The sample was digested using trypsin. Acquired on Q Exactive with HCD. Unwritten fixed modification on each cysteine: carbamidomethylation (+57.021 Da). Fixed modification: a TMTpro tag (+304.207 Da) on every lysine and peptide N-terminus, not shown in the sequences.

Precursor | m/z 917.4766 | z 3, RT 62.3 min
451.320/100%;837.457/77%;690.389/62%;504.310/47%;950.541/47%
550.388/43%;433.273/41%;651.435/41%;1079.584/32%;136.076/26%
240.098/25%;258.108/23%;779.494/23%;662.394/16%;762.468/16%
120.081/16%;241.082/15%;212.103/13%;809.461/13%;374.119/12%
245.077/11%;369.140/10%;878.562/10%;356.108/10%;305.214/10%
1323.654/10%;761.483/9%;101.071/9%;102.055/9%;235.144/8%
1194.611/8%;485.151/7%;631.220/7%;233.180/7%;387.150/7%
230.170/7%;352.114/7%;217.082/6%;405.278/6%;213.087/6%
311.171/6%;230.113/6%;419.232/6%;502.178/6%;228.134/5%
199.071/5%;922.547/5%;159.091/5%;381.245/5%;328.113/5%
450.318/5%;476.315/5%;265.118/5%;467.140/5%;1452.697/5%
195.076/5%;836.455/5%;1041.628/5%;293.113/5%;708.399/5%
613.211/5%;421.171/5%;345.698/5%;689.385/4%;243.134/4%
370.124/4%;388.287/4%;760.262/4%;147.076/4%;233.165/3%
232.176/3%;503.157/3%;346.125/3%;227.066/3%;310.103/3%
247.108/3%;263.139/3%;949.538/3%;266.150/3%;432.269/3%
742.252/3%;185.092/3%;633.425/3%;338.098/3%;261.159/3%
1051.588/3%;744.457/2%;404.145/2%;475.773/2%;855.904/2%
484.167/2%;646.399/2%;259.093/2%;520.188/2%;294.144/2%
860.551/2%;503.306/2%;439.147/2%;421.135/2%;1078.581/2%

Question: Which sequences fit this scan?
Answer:
* QAWFIEN[Deamidated]EEQEYVQTVK: 99%

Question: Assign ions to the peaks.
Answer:
Imm-Q	101.071
Imm-E	102.055
Imm-F	120.081
Imm-Y	136.076
Imm-W	159.091
int. QT-H2O	212.103
int. EN[Deamidated]-CO	217.082
int. EN[Deamidated]-H2O	227.066
int. VQ	228.134
int. QT	230.113
int. FI-CO	233.165
int. YV-CO	235.144
int. EQ-H2O	240.098
int. EE-H2O	241.082
int. IE	243.134
int. EN[Deamidated]	245.077
int. EQ	258.108
int. EE	259.093
int. FI	261.159
int. YV	263.139
int. EY-CO	265.118
int. EY	293.113
whole tag	305.214
int. EN[Deamidated]E-H2O	356.108
int. EEQ-H2O	369.140
int. EN[Deamidated]E	374.119
y4-H2O++	381.245
int. EEQ	387.150
a1	405.278
int. QEY	421.171
b1	433.273
y1	451.320
a2	476.315
int. N[Deamidated]EEQ	502.178
b2	504.310
y2	550.388
y3-H2O	633.425
y3	651.435
a3	662.394
b3	690.389
y4-H2O	761.483
y4-NH3	762.468
y4	779.494
a4	809.461
b4	837.457
y5-H2O	860.551
y5	878.562
a5	922.547
b5	950.541
y6	1041.628
a6	1051.588
b6	1079.584
b7	1194.611
b8	1323.654
b9	1452.697

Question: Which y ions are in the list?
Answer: y1, y2, y3, y4, y5 and y6.